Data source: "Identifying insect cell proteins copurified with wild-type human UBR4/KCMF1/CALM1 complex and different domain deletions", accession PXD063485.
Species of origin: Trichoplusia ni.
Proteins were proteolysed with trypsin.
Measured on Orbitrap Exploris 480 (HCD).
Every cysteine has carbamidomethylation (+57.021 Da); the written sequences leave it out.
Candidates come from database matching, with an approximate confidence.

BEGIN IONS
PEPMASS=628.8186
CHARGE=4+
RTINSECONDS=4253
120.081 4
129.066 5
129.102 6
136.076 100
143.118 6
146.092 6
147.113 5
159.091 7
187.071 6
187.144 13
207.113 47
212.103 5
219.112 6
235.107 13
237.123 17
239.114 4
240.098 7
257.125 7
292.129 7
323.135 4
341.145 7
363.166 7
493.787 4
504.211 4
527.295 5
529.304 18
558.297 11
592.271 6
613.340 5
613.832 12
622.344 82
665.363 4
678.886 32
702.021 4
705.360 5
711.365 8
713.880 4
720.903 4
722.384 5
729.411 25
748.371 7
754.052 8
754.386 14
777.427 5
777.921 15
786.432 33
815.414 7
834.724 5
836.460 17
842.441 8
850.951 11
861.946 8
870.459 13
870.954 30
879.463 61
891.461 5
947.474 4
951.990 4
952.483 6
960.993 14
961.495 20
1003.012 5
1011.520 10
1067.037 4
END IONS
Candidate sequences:
1) AYQQTYGENTIWALYRRNHK 99%
Mass error: +1.8 ppm
Intensity explained: 75%
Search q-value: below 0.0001
Order taken from the database: A1-Y2, L14-H19
Peak annotations: {"y1-H2O": 129.102, "Imm-Y": 136.076, "y1": 147.113, "Imm-W": 159.091, "GE internal": 187.071, "a2": 207.113, "b2": 235.107, "QQ internal": 257.125, "YQ internal": 292.129, "b3": 363.166, "y7++": 493.787, "y8++": 529.304, "b5": 592.271, "y9-NH3++": 613.832, "y9++": 622.344, "y10++": 678.886, "y11-NH3++": 720.903, "y11++": 729.411, "y12-H2O++": 777.427, "y12-NH3++": 777.921, "y12++": 786.432, "y13-NH3++": 842.441, "y13++": 850.951, "y14-H2O++": 870.459, "y14-NH3++": 870.954, "y14++": 879.463, "y15-H2O++": 951.990, "y15-NH3++": 952.483, "y15++": 960.993, "y15++ isotope": 961.495, "y16-NH3++": 1003.012, "y16++": 1011.520, "y17-NH3++": 1067.037}